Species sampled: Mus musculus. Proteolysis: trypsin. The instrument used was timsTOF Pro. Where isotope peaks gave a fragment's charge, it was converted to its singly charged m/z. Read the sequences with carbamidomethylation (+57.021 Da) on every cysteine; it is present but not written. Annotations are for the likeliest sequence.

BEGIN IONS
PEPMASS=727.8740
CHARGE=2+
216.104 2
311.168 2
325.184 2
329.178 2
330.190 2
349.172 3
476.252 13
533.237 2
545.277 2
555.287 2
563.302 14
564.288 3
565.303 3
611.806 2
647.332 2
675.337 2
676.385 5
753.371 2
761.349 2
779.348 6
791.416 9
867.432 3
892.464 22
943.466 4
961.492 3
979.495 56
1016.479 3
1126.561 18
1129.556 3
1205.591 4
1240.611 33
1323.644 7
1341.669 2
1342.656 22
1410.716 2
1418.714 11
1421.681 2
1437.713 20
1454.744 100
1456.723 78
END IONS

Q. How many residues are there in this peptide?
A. It contains 12 residues.

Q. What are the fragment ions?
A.
349.172  y3 +DSK
563.302  y4 +K[hydroxyisobutyryl]
676.385  y5 +I
791.416  y6 +D
892.464  y7 +T
979.495  y8 +S
1126.561  y9 +F
1240.611  y10 +N
1341.669  y11 +T
329.178  b3 +ITN
476.252  b4 +F
779.348  b7 +STD
961.492  y8-18
611.806  y10-18(2+)
1323.644  y11-18
311.168  b3-18
545.277  b5-18
761.349  b7-18
1454.744  precursor

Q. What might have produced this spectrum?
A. ITNFSTDIK[hydroxyisobutyryl]DSK (prob. 90%)

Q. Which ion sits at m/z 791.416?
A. For m/z 791.416, the assignment is y6: the last 6 residues (DIKDSK), charge 1+.